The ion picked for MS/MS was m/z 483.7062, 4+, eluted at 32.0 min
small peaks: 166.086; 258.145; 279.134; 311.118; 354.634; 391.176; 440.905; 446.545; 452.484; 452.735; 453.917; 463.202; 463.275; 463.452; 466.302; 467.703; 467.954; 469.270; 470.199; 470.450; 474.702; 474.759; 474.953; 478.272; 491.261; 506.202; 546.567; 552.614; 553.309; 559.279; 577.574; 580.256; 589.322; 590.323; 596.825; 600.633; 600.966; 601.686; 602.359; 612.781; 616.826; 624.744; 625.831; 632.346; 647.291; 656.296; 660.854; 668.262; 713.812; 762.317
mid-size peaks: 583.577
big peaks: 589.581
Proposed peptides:
#1 RSM(+15.99)DDSGDHKLTYDEF (highly likely)
PTMs: oxidation on M3 | Elemental formula: C80H118N22O32S | Theoretical neutral mass: 1930.8003 Da | Precursor mass error: -2.4 ppm | Bonds covered: 6 of 15 | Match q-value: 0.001 | Protein: EF-hand domain-containing protein (CHLRE_03g197500v5, A0A2K3DYQ5) | Position in protein: 163-178 | Taxon: Chlamydomonas reinhardtii | Measured neutral mass: 1930.796 Da | Order not fixed by the main ion series: R1-M3, G7-D14
Matched peaks: y1 (166.086); b5++ (311.118); b6++ (354.634); b3 (391.176); b4 (506.202); b14+++ (546.567); b15+++ (589.581); y10++ (612.781); y11-H2O++ (647.291); y11++ (656.296); y12++ (713.812); y13-H2O++ (762.317)

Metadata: Sample from Chlamydomonas reinhardtii. Protease for the digest: chymotrypsin. Spectra were acquired by CID fragmentation; the instrument was Orbitrap Fusion Lumos.